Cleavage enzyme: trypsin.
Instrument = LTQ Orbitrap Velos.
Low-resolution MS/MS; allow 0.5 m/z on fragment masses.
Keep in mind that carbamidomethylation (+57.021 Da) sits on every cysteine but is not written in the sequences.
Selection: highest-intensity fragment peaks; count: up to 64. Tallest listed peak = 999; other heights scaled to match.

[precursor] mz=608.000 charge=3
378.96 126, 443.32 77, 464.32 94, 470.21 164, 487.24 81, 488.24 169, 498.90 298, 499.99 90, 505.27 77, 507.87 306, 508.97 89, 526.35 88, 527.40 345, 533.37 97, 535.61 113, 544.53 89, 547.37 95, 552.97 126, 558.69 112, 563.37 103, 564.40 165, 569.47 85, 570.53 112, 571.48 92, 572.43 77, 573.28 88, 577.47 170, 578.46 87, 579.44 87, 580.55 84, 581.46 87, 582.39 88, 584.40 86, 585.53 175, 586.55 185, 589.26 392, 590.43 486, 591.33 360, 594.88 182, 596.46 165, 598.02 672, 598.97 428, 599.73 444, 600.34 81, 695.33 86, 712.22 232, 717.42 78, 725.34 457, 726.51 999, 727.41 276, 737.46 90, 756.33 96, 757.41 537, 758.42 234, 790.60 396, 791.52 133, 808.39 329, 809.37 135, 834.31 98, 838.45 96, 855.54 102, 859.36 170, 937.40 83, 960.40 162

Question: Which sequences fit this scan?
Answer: {"IEKPQPDEKPLGETLK": "near certain"}

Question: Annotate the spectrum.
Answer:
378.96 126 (unassigned), 443.32 77 (y8++), 464.32 94 (unassigned), 470.21 164 (unassigned), 487.24 81 (unassigned), 488.24 169 (unassigned), 498.90 298 (unassigned), 499.99 90 (unassigned), 505.27 77 (unassigned), 507.87 306 (y9++), 508.97 89 (unassigned), 526.35 88 (unassigned), 527.40 345 (y14+++), 533.37 97 (b9++), 535.61 113 (unassigned), 544.53 89 (unassigned), 547.37 95 (y5+), 552.97 126 (unassigned), 558.69 112 (unassigned), 563.37 103 (unassigned), 564.40 165 (unassigned), 569.47 85 (unassigned), 570.53 112 (unassigned), 571.48 92 (unassigned), 572.43 77 (unassigned), 573.28 88 (unassigned), 577.47 170 (unassigned), 578.46 87 (unassigned), 579.44 87 (unassigned), 580.55 84 (unassigned), 581.46 87 (unassigned), 582.39 88 (unassigned), 584.40 86 (unassigned), 585.53 175 (unassigned), 586.55 185 (unassigned), 589.26 392 (unassigned), 590.43 486 (unassigned), 591.33 360 (unassigned), 594.88 182 (unassigned), 596.46 165 (b5+), 598.02 672 (unassigned), 598.97 428 (unassigned), 599.73 444 (unassigned), 600.34 81 (unassigned), 695.33 86 (unassigned), 712.22 232 (unassigned), 717.42 78 (y13-H2O++), 725.34 457 (unassigned), 726.51 999 (y13++), 727.41 276 (unassigned), 737.46 90 (unassigned), 756.33 96 (unassigned), 757.41 537 (y7+), 758.42 234 (y7+ M+1), 790.60 396 (y14++), 791.52 133 (unassigned), 808.39 329 (b7+), 809.37 135 (b7+ M+1), 834.31 98 (unassigned), 838.45 96 (b15++), 855.54 102 (unassigned), 859.36 170 (unassigned), 937.40 83 (b8+), 960.40 162 (unassigned)

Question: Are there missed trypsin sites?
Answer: Missed sites: 0.